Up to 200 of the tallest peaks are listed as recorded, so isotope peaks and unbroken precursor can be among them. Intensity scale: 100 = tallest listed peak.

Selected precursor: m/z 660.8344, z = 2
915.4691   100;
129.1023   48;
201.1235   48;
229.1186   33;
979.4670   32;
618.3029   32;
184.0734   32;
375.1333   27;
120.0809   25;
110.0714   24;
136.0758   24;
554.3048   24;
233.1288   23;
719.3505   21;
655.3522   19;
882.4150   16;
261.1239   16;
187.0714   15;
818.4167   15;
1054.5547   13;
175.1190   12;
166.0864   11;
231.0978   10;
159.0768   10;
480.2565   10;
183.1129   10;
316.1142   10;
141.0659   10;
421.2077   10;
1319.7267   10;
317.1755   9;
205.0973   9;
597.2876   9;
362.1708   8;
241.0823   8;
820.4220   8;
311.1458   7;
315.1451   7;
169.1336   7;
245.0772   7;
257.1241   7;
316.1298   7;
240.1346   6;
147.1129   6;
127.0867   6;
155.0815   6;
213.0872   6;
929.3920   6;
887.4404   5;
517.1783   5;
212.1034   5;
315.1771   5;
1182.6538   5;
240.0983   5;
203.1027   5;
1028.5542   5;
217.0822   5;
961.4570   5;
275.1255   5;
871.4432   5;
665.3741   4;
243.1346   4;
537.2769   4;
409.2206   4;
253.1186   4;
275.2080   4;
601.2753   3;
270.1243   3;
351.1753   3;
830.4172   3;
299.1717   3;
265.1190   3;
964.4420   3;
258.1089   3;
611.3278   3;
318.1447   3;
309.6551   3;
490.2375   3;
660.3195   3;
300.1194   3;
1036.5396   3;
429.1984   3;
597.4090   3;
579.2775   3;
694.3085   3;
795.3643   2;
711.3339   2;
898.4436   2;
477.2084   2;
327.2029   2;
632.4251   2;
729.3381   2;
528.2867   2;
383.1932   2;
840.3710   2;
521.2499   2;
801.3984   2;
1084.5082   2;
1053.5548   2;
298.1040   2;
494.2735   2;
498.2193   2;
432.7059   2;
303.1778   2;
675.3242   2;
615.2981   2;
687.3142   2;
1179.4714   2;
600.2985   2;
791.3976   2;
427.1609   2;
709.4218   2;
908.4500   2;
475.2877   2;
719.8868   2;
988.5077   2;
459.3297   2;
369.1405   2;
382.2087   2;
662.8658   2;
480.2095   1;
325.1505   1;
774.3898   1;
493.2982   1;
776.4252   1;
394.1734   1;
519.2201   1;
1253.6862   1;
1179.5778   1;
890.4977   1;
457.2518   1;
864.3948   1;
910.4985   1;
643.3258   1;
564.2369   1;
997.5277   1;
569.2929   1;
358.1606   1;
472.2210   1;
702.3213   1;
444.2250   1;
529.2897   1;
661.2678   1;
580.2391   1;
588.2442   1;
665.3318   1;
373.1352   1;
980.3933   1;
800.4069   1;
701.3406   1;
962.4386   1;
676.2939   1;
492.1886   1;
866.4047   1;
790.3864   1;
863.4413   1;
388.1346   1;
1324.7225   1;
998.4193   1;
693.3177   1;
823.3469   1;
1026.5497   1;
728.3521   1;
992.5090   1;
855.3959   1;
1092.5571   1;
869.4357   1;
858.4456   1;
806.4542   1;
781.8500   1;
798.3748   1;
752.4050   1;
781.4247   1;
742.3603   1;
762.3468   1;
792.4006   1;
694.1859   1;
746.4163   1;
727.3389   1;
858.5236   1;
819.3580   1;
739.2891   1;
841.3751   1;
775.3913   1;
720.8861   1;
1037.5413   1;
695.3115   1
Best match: EVIPYTPAM[Oxidation]QR
Reliability: confident
Not ruled out: none found
Mods: oxidation on M9
Molecular formula: C58H93N15O18S
Matched intensity: 39%
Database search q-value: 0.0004
Source protein: Heme oxygenase 1 (HMOX1, P09601)
Position in protein: 103-113
Precursor neutral mass: 1319.654 Da
Order taken from the database: E1-V2, A8-M9
Peak identities: y8-CH4SO+ at 915.4691 | a2+ at 201.1235 | b2+ at 229.1186 | y8+ at 979.4670 | y5+ at 618.3029 | Y immonium at 136.0758 | y5-CH4SO+ at 554.3048 | y6+ at 719.3505 | y6-CH4SO+ at 655.3522 | y7+ at 882.4150 | y7-CH4SO+ at 818.4167 | y1+ at 175.1190 | internal PYT at 362.1708 | internal PAM[Oxidation] at 316.1298 | y9-CH4SO+ at 1028.5542 | y8-H2O+ at 961.4570 | y5-NH3+ at 601.2753 | y6-H2O++ at 351.1753 | y5++ at 309.6551 | y8++ at 490.2375 | y4+ at 521.2499 | y7-H2O++ at 432.7059 | y2+ at 303.1778 | y4-CH4SO+ at 457.2518 | y6-NH3+ at 702.3213 | y6-H2O+ at 701.3406 | y8-NH3+ at 962.4386 | y9+ at 1092.5571

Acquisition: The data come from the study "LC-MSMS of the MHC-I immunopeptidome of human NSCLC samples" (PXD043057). Material from Homo sapiens was analysed. Sample conditions: material: lung tumor tissue; clinical group: non-small cell lung carcinoma; extract: MHC class I immunoprecipitation (W6/32), eluted peptides. Digestion enzyme: none used. The mass spectrometer was orbitrap.